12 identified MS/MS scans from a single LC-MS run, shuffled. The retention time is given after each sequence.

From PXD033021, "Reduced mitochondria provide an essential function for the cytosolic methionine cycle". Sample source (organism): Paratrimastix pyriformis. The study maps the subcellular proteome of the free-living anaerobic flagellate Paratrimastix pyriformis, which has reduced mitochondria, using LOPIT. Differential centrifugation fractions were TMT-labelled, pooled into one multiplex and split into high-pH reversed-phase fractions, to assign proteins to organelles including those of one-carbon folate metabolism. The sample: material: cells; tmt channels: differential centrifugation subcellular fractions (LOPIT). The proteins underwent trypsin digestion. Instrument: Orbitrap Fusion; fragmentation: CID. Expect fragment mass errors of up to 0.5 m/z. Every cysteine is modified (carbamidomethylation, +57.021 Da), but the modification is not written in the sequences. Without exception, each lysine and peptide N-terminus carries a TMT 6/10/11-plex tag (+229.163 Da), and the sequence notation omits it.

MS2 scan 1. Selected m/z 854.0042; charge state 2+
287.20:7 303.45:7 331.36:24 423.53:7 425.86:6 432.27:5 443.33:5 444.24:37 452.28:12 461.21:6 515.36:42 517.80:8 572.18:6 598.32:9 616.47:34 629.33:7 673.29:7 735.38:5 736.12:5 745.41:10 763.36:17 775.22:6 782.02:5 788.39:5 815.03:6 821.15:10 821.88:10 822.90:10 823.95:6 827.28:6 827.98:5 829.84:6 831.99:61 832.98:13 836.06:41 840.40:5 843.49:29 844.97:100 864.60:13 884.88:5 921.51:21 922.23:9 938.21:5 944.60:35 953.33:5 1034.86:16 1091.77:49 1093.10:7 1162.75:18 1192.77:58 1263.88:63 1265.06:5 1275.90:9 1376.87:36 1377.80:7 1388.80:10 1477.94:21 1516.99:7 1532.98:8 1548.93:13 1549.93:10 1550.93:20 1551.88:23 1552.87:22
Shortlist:
- TLATFTGLQLLGSR	99%
Fragment assignments: 303.45 -> a1, 331.36 -> b1, 432.27 -> y4, 444.24 -> b2, 515.36 -> b3, 598.32 -> b4-H2O, 616.47 -> b4, 673.29 -> y6, 745.41 -> b5-H2O, 763.36 -> b5, 843.49 -> y8, 844.97 -> prec-H2O^2+, 864.60 -> b6, 921.51 -> b7, 944.60 -> y9, 1034.86 -> b8, 1091.77 -> y10, 1162.75 -> b9, 1192.77 -> y11, 1263.88 -> y12, 1265.06 -> y12 M+1, 1275.90 -> b10, 1376.87 -> y13, 1377.80 -> y13 M+1, 1388.80 -> b11, 1532.98 -> b13
RT (min): 139.3

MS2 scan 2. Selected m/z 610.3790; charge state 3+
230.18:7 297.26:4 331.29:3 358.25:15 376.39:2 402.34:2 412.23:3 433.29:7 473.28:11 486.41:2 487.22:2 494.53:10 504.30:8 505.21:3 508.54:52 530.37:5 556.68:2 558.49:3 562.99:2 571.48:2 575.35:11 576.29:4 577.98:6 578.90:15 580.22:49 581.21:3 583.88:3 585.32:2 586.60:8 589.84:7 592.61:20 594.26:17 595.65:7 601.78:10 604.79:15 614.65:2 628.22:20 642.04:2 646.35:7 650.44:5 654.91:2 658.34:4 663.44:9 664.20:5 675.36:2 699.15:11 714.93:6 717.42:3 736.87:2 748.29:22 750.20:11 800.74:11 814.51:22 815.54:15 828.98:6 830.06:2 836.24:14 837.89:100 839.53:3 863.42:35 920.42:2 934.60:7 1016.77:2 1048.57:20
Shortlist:
- TAQQKPAAAAGK	99%
Fragment assignments: 331.29 -> b1, 358.25 -> y1-H2O, 376.39 -> y1, 402.34 -> b2, 433.29 -> y2, 486.41 -> y3-H2O, 504.30 -> y3, 505.21 -> y3 M+1, 508.54 -> b5^2+, 530.37 -> b3, 575.35 -> y4, 576.29 -> y4 M+1, 586.60 -> y8^2+, 592.61 -> b7^2+, 604.79 -> prec-H2O^3+, 628.22 -> b8^2+ or y5-H2O, 646.35 -> y5, 650.44 -> y9^2+, 658.34 -> b4, 663.44 -> b9^2+, 699.15 -> b10^2+, 717.42 -> y6, 750.20 -> y11^2+, 814.51 -> y7, 815.54 -> y7 M+1
RT (min): 48.6

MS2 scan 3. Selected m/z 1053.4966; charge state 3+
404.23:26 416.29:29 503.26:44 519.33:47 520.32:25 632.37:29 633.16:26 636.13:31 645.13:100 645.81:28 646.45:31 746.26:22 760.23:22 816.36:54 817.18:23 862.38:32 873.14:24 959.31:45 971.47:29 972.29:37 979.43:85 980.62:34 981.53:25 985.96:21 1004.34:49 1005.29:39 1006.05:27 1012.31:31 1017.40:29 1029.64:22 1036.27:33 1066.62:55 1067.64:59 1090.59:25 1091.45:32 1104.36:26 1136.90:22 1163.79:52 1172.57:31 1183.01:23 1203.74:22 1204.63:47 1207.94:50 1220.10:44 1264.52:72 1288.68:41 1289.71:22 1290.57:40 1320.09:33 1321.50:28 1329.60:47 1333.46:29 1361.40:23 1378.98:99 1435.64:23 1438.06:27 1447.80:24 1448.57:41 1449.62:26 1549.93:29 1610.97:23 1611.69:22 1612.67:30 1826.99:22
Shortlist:
- WSPCEDVNAFLYDEHSYAIIDTQR	99%
Fragment assignments: 404.23 -> y3, 416.29 -> b1, 503.26 -> b2, 519.33 -> y4, 632.37 -> y5, 760.23 -> b4, 816.36 -> y7, 817.18 -> y7 M+1, 862.38 -> y14^2+, 971.47 -> y16^2+, 979.43 -> y8, 980.62 -> y8 M+1, 1004.34 -> b6, 1005.29 -> b6 M+1, 1066.62 -> y9, 1090.59 -> b16^2+, 1203.74 -> y10, 1207.94 -> b18^2+, 1264.52 -> b19^2+, 1288.68 -> b9, 1289.71 -> b9 M+1, 1435.64 -> b10, 1447.80 -> y12, 1610.97 -> y13, 1826.99 -> b13
RT (min): 139.0

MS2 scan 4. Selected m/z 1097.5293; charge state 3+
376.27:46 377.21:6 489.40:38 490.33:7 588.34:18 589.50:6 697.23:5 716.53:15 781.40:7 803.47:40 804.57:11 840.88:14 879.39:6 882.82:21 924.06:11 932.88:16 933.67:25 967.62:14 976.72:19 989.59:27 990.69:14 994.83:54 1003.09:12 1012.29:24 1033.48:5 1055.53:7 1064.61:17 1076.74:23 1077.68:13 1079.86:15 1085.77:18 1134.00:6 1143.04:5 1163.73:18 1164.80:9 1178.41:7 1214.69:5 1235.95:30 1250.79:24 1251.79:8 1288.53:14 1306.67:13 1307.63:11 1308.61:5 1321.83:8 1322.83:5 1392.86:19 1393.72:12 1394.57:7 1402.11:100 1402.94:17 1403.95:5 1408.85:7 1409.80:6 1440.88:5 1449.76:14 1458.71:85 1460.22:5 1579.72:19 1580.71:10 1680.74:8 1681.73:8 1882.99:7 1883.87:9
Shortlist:
- VTCECDPSQSWTTTSASSSWSQVLK	99%
Fragment assignments: 376.27 -> y1, 377.21 -> y1 M+1, 489.40 -> y2, 490.33 -> y2 M+1, 588.34 -> y3, 589.50 -> y3 M+1, 716.53 -> y4, 803.47 -> y5, 804.57 -> y5 M+1, 840.88 -> b12^2+, 879.39 -> b5, 932.88 -> b14-H2O^2+, 976.72 -> b15-H2O^2+, 989.59 -> y6, 990.69 -> y6 M+1, 1055.53 -> b17-H2O^2+, 1064.61 -> b17^2+, 1076.74 -> y7, 1077.68 -> y7 M+1, 1163.73 -> y8, 1164.80 -> y8 M+1, 1178.41 -> b8, 1235.95 -> b20-H2O^2+, 1250.79 -> y9, 1251.79 -> y9 M+1, 1288.53 -> b9-H2O or b21^2+, 1306.67 -> b9, 1307.63 -> b9 M+1, 1321.83 -> y10, 1322.83 -> y10 M+1, 1392.86 -> b23-H2O^2+, 1402.11 -> b23^2+, 1408.85 -> y11, 1409.80 -> y11 M+1, 1579.72 -> b11, 1580.71 -> b11 M+1, 1680.74 -> b12, 1681.73 -> b12 M+1, 1882.99 -> b14, 1883.87 -> b14 M+1
RT (min): 128.5

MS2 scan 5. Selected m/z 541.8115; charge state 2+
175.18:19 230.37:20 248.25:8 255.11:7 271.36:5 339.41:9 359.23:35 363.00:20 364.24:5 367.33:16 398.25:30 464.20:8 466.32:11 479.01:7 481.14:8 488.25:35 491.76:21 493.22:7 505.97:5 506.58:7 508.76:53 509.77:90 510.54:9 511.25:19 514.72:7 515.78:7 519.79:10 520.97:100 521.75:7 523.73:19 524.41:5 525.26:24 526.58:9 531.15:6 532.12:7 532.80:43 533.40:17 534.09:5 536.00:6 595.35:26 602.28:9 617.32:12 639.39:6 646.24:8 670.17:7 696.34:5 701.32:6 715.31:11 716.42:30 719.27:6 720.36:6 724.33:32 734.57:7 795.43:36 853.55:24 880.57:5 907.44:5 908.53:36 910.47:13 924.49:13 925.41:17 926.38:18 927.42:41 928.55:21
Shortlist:
- HVEEALR	95%
Fragment assignments: 175.18 -> y1, 359.23 -> y3, 367.33 -> b1, 398.25 -> b5^2+, 466.32 -> b2, 488.25 -> y4, 532.80 -> prec-H2O^2+, 595.35 -> b3, 617.32 -> y5, 716.42 -> y6, 724.33 -> b4, 795.43 -> b5, 880.57 -> a6, 908.53 -> b6
RT (min): 40.3

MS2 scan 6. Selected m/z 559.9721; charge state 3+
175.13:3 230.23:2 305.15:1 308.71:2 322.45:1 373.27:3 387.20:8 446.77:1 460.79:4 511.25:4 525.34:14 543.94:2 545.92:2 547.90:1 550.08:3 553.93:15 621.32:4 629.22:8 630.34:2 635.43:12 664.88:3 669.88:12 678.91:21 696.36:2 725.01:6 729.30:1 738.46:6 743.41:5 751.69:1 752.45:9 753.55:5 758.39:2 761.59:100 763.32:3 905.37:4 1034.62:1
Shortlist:
- GKEFEGYSFR	99%
Fragment assignments: 175.13 -> y1, 387.20 -> b3^2+, 460.79 -> b4^2+, 525.34 -> b5^2+, 553.93 -> b6^2+, 629.22 -> y5, 630.34 -> y5 M+1, 635.43 -> b7^2+, 669.88 -> b8-H2O^2+, 678.91 -> b8^2+, 743.41 -> b9-H2O^2+, 752.45 -> b9^2+, 758.39 -> y6, 905.37 -> y7
RT (min): 77.8

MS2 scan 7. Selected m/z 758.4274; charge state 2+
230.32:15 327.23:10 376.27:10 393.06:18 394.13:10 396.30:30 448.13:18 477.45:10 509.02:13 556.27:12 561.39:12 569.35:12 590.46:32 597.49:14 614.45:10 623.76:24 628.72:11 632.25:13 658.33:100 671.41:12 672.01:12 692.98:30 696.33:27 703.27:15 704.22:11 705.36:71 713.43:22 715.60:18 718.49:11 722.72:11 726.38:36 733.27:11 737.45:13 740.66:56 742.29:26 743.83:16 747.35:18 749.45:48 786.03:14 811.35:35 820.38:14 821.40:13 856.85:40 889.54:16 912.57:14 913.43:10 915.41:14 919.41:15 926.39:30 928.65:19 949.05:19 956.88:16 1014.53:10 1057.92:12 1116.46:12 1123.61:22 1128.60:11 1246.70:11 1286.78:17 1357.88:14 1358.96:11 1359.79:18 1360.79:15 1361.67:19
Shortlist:
- YGFVDDLTK	99%
Fragment assignments: 376.27 -> y1, 393.06 -> b1, 569.35 -> a3, 590.46 -> y3, 696.33 -> b4, 705.36 -> y4, 749.45 -> prec-H2O^2+, 811.35 -> b5, 820.38 -> y5, 919.41 -> y6, 926.39 -> b6, 1123.61 -> y8
RT (min): 111.5

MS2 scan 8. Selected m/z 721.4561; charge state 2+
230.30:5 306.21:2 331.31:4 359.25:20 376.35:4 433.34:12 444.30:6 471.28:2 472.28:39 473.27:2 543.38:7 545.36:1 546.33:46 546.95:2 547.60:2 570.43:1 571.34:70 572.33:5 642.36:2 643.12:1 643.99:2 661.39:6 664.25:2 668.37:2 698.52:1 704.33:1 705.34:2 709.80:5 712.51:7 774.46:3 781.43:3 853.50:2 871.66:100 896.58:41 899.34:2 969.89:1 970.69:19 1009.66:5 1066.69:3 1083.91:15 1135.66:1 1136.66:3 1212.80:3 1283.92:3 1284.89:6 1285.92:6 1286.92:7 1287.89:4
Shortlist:
- EIVPLDIGK	99%
Fragment assignments: 359.25 -> b1, 376.35 -> y1, 433.34 -> y2, 444.30 -> a2, 472.28 -> b2, 473.27 -> b2 M+1, 543.38 -> a3, 546.33 -> y3, 571.34 -> b3, 572.33 -> b3 M+1, 661.39 -> y4, 668.37 -> b4, 712.51 -> prec-H2O^2+, 774.46 -> y5, 781.43 -> b5, 871.66 -> y6, 896.58 -> b6, 970.69 -> y7, 1009.66 -> b7, 1083.91 -> y8
RT (min): 118.0

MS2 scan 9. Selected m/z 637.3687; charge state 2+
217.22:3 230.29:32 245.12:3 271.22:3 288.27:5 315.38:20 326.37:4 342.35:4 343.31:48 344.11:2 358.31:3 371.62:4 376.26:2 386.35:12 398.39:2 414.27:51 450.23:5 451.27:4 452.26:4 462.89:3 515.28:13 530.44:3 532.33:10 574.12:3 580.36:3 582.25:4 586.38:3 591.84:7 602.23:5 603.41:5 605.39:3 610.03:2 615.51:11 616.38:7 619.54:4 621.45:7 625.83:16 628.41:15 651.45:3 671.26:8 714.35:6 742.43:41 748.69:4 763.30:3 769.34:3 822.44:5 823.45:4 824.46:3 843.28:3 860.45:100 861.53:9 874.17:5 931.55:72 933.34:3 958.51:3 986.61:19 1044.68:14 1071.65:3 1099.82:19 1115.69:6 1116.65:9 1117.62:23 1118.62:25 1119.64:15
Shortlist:
- LAPCAPFLR	99%
Fragment assignments: 271.22 -> y2-NH3, 288.27 -> y2, 315.38 -> a1, 343.31 -> b1, 386.35 -> a2, 414.27 -> b2, 515.28 -> y4-NH3, 532.33 -> y4, 586.38 -> y5-NH3, 628.41 -> prec-H2O^2+, 671.26 -> b4, 742.43 -> b5, 860.45 -> y7, 861.53 -> y7 M+1, 931.55 -> y8, 958.51 -> a7, 986.61 -> b7, 1071.65 -> a8, 1099.82 -> b8
RT (min): 106.3

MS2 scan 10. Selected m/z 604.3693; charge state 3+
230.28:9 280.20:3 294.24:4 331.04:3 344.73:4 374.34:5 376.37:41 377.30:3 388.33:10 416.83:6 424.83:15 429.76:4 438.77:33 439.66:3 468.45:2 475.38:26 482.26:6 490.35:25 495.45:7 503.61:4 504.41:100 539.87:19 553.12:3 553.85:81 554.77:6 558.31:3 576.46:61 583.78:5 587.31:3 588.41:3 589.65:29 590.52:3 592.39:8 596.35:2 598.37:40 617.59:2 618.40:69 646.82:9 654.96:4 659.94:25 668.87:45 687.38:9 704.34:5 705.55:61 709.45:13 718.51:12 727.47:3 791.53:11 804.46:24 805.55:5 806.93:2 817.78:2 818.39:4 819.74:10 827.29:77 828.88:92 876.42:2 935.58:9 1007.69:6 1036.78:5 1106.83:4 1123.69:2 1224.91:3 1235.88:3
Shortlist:
- KTSTMVETVK	99%
Fragment assignments: 294.24 -> b1^2+, 376.37 -> y1, 377.30 -> y1 M+1, 388.33 -> b3^2+, 438.77 -> b4^2+, 468.45 -> y6^2+, 475.38 -> y2, 495.45 -> b5-H2O^2+, 504.41 -> b5^2+, 553.85 -> b6^2+, 576.46 -> y3, 598.37 -> prec-H2O^3+, 618.40 -> b7^2+, 659.94 -> b8-H2O^2+, 668.87 -> b8^2+, 705.55 -> y4, 709.45 -> b9-H2O^2+, 718.51 -> b9^2+, 804.46 -> y5, 805.55 -> y5 M+1, 935.58 -> y6, 1007.69 -> b5, 1036.78 -> y7, 1106.83 -> b6, 1123.69 -> y8, 1235.88 -> b7
RT (min): 67.4

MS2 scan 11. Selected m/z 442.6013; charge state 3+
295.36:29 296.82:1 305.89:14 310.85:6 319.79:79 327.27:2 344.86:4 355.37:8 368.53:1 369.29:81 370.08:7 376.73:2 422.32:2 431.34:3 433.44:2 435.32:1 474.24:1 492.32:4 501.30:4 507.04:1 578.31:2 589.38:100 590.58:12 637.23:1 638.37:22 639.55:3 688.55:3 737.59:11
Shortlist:
- LASHVPGFIR	99%
Fragment assignments: 295.36 -> y5^2+, 319.79 -> b4^2+, 344.86 -> y6^2+, 369.29 -> b5^2+, 501.30 -> b3, 589.38 -> y5, 638.37 -> b4, 639.55 -> b4 M+1, 688.55 -> y6, 737.59 -> b5
RT (min): 81.7

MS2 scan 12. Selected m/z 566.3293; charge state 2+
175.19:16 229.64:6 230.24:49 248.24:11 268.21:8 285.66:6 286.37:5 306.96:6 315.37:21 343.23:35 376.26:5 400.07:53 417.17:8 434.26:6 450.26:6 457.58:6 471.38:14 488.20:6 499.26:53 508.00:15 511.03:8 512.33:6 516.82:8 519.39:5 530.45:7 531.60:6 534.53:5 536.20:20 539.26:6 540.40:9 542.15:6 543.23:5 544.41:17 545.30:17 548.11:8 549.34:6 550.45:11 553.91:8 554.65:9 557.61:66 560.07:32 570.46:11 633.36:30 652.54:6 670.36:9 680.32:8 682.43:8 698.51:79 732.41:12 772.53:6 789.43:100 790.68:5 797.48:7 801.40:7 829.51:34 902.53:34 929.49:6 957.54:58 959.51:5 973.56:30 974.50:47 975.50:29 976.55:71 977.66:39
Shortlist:
- LGVAQMQR	99%
Fragment assignments: 175.19 -> y1, 315.37 -> a1, 343.23 -> b1, 417.17 -> y3-NH3, 434.26 -> y3, 471.38 -> a3, 499.26 -> b3, 545.30 -> y4-NH3, 557.61 -> prec-H2O^2+, 570.46 -> b4, 633.36 -> y5, 698.51 -> b5, 732.41 -> y6, 789.43 -> y7, 829.51 -> b6, 957.54 -> b7
RT (min): 67.1